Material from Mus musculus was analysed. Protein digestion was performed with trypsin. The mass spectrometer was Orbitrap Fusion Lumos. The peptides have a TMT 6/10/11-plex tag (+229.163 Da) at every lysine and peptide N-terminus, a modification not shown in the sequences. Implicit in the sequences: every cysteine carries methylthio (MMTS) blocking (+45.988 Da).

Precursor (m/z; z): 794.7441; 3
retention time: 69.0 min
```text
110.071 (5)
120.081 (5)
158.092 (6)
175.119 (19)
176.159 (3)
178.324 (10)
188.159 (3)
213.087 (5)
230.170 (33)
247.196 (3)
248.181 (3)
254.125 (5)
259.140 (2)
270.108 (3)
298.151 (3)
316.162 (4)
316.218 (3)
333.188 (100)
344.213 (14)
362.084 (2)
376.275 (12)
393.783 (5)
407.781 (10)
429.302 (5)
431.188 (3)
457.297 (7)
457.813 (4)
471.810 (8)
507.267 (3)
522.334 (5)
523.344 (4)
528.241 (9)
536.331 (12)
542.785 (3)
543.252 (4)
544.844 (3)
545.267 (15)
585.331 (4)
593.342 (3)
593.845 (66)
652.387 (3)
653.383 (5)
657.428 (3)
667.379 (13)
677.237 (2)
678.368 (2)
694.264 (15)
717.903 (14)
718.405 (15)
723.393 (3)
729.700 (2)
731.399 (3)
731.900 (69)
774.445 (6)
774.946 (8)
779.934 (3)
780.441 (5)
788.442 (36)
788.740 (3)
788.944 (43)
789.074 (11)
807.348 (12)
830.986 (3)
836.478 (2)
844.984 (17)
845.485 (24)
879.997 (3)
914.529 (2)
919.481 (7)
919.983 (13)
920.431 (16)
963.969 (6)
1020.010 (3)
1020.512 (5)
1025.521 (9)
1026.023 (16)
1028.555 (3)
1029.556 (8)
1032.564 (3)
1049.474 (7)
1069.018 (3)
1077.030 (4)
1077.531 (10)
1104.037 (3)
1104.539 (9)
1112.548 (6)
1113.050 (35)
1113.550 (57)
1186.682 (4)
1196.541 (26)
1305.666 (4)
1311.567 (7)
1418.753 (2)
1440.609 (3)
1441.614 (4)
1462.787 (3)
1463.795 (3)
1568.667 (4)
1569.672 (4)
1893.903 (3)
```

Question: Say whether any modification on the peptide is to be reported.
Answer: Nope.

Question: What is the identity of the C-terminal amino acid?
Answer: Arginine, symbol R.

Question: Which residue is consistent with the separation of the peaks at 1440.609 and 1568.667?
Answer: It works out to 128.058, which fits glutamine (Q) (residue mass 128.059).

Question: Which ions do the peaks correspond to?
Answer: 333.188 is y3 | 731.900 is b8(2+) | 593.845 is b6(2+) | 788.944 is b9(2+) iso1 | 788.442 is b9(2+) | 230.170 is intact tag | 1196.541 is y10 | 845.485 is b10(2+) iso1 | 175.119 is y1 | 844.984 is b10(2+) | 1026.023 is b13(2+) iso1 | 920.431 is y8 | 694.264 is y6 | 545.267 is y5 | 344.213 is b1 | 919.983 is b11(2+) iso1 | 667.379 is b7(2+) | 807.348 is y7 | 536.331 is b5(2+) | 789.074 is prec-NH3(3+) | 407.781 is b3(2+) | 1025.521 is b13(2+) | 528.241 is y5-NH3 | 471.810 is b4(2+) | 457.297 is b2 | 919.481 is b11(2+) | 1049.474 is y9 | 1311.567 is y11 | 158.092 is y1-NH3 | 1020.512 is y15(2+) iso1 | 429.302 is a2 | 120.081 is Imm-F | 213.087 is internal PD | 780.441 is b9-NH3(2+) iso1 | 585.331 is b6-NH3(2+) | 316.162 is y3-NH3 | 1569.672 is y13 iso1 | 1568.667 is y13 | 1441.614 is y12 iso1 | 1186.682 is b6 | 1020.010 is y15(2+) | 1440.609 is y12 | 316.218 is a1 | 270.108 is internal PDG | 788.740 is prec-H2O(3+) | 779.934 is b9-NH3(2+) | 723.393 is b8-NH3(2+) | 1463.795 is b8 iso1 | 1462.787 is b8 | 431.188 is y4-NH3 | 677.237 is y6-NH3 | 836.478 is b10-NH3(2+) | 362.084 is internal CPD | 259.140 is y2-NH3

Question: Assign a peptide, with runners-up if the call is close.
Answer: NLKQEDFELLCPDGTR, high, 99%